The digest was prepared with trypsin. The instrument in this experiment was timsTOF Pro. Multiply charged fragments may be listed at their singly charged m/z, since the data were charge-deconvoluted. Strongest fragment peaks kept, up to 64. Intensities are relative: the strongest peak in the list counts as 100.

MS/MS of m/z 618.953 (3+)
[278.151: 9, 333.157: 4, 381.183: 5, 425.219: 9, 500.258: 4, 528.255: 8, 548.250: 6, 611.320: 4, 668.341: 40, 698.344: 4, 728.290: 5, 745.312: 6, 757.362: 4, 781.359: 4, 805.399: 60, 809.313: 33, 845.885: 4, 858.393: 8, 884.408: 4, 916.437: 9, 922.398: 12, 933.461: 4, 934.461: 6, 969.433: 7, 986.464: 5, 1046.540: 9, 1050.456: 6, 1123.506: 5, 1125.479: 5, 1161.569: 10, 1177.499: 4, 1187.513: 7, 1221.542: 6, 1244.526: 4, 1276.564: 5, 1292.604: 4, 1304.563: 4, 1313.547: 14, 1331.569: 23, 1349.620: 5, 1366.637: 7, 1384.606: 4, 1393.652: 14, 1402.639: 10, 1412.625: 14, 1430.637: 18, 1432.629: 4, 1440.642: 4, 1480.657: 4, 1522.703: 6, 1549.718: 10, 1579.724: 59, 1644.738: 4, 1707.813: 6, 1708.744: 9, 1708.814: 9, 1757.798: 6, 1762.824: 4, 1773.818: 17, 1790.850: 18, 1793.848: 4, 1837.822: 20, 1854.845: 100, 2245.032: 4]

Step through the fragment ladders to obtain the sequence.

For precursor m/z 618.953 and charge 3+: neutral mass 1853.837 Da.

y ions, from the C-terminus, starting at water plus a proton (19.018):
y2 278.151: +259.133 = a gap consistent with K + M
y3 425.219: +147.068 = F
y5 611.320: +186.101 = a gap consistent with S + V
y6 668.341: +57.021 = G
y7 805.399: +137.058 = H
y8 933.461: +128.062 = Q
y9 1046.540: +113.079 = L/I
y10 1161.569: +115.029 = D
y11 1292.604: +131.035 = M
y12 1393.652: +101.048 = T
y13 1522.703: +129.051 = E
y14 1579.724: +57.021 = G
y15 1707.813: +128.089 = K
Difference between MH+ and the last y ion: 147.03 = M(+15.99)

b series | from N-terminus | start H+ (1.007):
b? 333.157: +332.150 = a stretch of undetermined residues
b? 809.313: +476.156 = a stretch of undetermined residues
b? 922.398: +113.085 = L/I
b? 1050.456: +128.058 = Q
b? 1187.513: +137.057 = H
b? 1244.526: +57.013 = G
b? 1331.569: +87.043 = S
b? 1430.637: +99.068 = V
b? 1708.744: +278.107 = a gap consistent with D + Y, or F + M
From: last b ion; to: whole peptide (MH+ - H2O); difference: 128.09 = K

The complement of y 278.151 lies 131.04 from b 1708.744: M

The peptide comes out as M[+15.9949]KGETMDLQHGSVFMK, calculated mass 1853.847 Da. Note that the steps do not separate L from I.

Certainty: 99%
Peak labels: 278.151 y2, 333.157 b3, 425.219 y3, 611.320 y5, 668.341 y6, 745.312 b7-64, 781.359 y14-18(2+), 805.399 y7, 809.313 b7, 858.393 b8-64, 916.437 y8-17, 922.398 b8, 933.461 y8, 986.464 b9-64, 1046.540 y9, 1050.456 b9, 1161.569 y10, 1187.513 b10, 1244.526 b11, 1292.604 y11, 1313.547 b12-18, 1331.569 b12, 1366.637 b13-64, 1393.652 y12, 1402.639 a13, 1412.625 b13-18, 1430.637 b13, 1522.703 y13, 1579.724 y14, 1644.738 b15-64, 1707.813 y15, 1708.744 b15, 1708.814 y15+i, 1854.845 precursor